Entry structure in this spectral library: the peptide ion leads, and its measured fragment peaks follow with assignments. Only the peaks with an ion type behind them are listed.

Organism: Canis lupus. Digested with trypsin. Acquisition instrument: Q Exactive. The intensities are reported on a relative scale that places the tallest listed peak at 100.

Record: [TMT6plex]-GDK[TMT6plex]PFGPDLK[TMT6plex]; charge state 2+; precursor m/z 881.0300
230.17	100	whole tag
376.28	30	y(1)+
402.22	14	b(2)+
489.36	25	y(2)+
680.43	17	y(8)++
758.47	8	y(5)+
759.48	12	b(3)+
1002.59	13	y(7)+
1272.70	15	b(8)+
Chance of being right: 99%